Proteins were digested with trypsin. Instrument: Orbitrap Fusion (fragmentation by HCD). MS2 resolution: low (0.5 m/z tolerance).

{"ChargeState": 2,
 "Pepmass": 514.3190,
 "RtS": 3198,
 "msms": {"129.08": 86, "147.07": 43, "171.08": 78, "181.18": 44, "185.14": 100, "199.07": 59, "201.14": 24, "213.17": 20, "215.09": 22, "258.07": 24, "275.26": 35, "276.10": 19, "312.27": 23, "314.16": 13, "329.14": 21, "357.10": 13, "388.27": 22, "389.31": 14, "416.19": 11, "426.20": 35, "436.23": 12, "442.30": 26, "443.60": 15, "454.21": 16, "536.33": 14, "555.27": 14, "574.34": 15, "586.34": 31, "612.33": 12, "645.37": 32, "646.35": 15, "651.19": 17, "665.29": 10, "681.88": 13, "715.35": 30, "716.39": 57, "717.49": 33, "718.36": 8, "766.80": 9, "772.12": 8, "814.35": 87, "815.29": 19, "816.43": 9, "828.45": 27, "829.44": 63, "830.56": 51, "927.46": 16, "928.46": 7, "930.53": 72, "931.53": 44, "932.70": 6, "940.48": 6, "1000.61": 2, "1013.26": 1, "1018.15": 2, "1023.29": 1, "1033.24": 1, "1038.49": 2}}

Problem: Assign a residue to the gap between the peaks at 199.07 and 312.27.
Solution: The distance between the peaks is 113.20, which fits the residue mass of leucine or isoleucine (L/I), 113.08.

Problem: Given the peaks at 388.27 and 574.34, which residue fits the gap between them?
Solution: The separation is 186.07, consistent with tryptophan (W) at residue mass 186.08.

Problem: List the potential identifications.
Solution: PTIAAWIKK
Estimated probability: 99%

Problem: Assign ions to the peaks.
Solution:
m/z 147.07: y1
m/z 275.26: y2
m/z 388.27: y3
m/z 574.34: y4
m/z 645.37: y5
m/z 716.39: y6
m/z 829.44: y7
m/z 930.53: y8
m/z 199.07: b2
m/z 312.27: b3
m/z 454.21: b5
m/z 129.08: y1-H2O
m/z 258.07: y2-NH3
m/z 436.23: b5-H2O
m/z 171.08: a2
m/z 612.33: a6
m/z 646.35: y5+i
m/z 717.49: y6+i
m/z 931.53: y8+i

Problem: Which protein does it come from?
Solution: glutathione transferase (hpgds.S, Q7SZA7), residues 180 to 188; the same sequence is also encoded elsewhere (other genes: 2).

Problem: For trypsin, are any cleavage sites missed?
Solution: The sequence shows 1: after K8.

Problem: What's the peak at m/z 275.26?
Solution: The peak at m/z 275.26 is assigned to y2, which represents the last 2 residues (KK), charge 1+.